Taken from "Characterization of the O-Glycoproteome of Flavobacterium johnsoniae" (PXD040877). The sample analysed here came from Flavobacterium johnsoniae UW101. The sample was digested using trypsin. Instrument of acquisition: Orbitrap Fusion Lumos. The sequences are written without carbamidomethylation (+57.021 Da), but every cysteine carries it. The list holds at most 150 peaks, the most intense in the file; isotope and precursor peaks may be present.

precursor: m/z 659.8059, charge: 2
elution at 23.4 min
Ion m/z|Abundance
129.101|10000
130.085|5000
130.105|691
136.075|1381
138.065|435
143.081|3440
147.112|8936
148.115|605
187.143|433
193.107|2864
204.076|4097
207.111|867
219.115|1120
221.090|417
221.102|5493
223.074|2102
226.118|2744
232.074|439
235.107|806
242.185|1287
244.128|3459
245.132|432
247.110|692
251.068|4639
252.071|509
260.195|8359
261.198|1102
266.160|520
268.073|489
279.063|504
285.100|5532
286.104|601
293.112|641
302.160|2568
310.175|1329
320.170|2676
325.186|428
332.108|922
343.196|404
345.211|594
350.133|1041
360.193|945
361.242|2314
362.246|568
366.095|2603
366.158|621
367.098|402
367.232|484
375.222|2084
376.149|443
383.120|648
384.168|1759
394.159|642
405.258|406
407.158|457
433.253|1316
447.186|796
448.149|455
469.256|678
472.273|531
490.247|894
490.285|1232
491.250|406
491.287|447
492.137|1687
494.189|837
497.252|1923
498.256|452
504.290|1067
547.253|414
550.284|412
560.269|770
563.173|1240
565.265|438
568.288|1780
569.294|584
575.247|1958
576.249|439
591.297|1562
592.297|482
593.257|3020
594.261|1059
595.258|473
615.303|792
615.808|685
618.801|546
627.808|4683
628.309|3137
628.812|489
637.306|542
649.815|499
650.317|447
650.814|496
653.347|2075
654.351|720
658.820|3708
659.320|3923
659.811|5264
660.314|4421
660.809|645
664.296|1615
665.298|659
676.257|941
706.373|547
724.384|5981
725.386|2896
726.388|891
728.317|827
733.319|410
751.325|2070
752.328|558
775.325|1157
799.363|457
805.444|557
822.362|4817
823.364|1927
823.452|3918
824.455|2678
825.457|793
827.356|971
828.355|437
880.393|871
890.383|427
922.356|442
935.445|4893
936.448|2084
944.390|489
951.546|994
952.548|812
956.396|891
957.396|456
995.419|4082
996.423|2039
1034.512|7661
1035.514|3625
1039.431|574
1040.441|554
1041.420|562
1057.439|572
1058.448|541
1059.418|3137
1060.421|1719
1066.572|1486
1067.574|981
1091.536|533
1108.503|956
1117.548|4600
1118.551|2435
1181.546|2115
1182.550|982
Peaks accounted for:
147.112 y1
260.195 y2
375.222 y3
490.247 y4
591.297 y5
751.325 y6
822.362 y7
935.445 y8
1034.512 y9
1181.546 y10
285.100 b2
384.168 b3
497.252 b4
568.288 b5
728.317 b6
944.390 b8
1059.418 b9
129.101 y1-H2O
130.085 y1-NH3
242.185 y2-H2O
733.319 y6-H2O
1117.548 y10-CH4SO
221.102 b2-CH4SO
320.170 b3-CH4SO
366.158 b3-H2O
433.253 b4-CH4SO
504.290 b5-CH4SO
880.393 b8-CH4SO
995.419 b9-CH4SO
1108.503 b10-CH4SO
469.256 a4
627.808 parent-CH4SO^2
659.811 parent^2
332.108 internal TDD
360.193 internal M[Oxidation]VI
448.149 internal ACTD
492.137 internal CTDD
130.105 y1-H2O iso1
148.115 y1 iso1
261.198 y2 iso1
286.104 b2 iso1
491.250 y4 iso1
498.256 b4 iso1
569.294 b5 iso1
592.297 y5 iso1
628.309 parent-CH4SO^2 iso1
628.812 parent-CH4SO^2 iso2
660.314 parent^2 iso1
752.328 y6 iso1
823.364 y7 iso1
936.448 y8 iso1
996.423 b9-CH4SO iso1
1035.514 y9 iso1
1060.421 b9 iso1
1118.551 y10-CH4SO iso1
1182.550 y10 iso1
Sequence: HM[Oxidation]VIACTDDLK - very high, 99%
Modified residues: oxidation on M2 | Explained intensity: 56% | Bonds covered: 10 of 10 | Observed mass: 1317.597 Da